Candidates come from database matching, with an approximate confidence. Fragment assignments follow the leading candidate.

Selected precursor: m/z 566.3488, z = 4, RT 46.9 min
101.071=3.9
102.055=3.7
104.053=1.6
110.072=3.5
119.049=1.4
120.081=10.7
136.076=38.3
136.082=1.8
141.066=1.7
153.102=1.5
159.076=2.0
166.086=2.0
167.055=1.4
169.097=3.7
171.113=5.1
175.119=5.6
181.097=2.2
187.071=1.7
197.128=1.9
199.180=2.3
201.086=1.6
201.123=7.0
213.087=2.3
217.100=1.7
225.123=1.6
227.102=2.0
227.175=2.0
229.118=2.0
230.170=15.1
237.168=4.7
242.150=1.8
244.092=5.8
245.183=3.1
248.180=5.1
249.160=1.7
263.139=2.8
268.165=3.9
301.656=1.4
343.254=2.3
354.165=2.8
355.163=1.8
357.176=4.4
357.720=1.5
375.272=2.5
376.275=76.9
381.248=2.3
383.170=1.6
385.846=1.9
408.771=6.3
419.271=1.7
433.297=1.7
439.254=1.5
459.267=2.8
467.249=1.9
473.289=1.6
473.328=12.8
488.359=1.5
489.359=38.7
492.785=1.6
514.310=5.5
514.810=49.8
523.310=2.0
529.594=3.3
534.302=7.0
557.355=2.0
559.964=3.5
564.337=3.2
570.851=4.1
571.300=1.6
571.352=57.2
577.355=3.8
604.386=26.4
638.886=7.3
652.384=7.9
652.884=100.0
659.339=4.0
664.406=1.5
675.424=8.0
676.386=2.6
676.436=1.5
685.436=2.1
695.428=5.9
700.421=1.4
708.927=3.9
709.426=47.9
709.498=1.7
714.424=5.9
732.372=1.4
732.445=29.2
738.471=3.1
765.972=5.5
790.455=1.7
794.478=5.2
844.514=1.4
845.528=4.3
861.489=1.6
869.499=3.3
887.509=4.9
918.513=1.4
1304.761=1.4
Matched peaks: 376.275 y(1), 489.359 y(2), 245.183 y(2)²⁺, 604.386 y(3), 675.424 y(4), 732.445 y(5), 845.528 y(6), 408.771 b(3)²⁺, 514.810 b(5)²⁺, 571.352 b(6)²⁺, 1304.761 b(7), 652.884 b(7)²⁺, 709.426 b(8)²⁺, 765.972 b(9)²⁺, 794.478 b(10)²⁺, 887.509 b(12)²⁺, 357.720 y(5)-H2O²⁺, 700.421 b(8)-H2O²⁺, 159.076 internal AD-CO, 171.113 internal LG, 187.071 internal AD, 199.180 internal LL-CO, 201.123 internal DI-CO, 213.087 internal PD, 227.175 internal LL, 229.118 internal DI, 242.150 internal LGA, 244.092 internal GAD, 357.176 internal LGAD, 101.071 Imm-Q, 136.076 Imm-Y, 230.170 whole tag
Interpretation: [TMT6plex]-K[TMT6plex]TQPDIYLLGADLK[TMT6plex] [99%]
Formula: C96[13C]12H179N20[15N]3O28
Theoretical neutral mass: 2261.3604 Da
Precursor error: +2.5 ppm
Intensity explained: 73%
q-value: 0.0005
Protein's organism: Oceanidesulfovibrio marinus
Stretches of unproven order: K1-Q3, P4-D5

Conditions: Species: Oceanidesulfovibrio marinus. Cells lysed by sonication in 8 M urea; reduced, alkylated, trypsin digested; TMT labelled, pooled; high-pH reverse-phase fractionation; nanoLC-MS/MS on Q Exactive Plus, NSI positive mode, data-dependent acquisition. The sample: run type: fraction series; strain: CS1; material: cells. The digestion used trypsin. Fragmentation was carried out by HCD, with Q Exactive Plus as the instrument.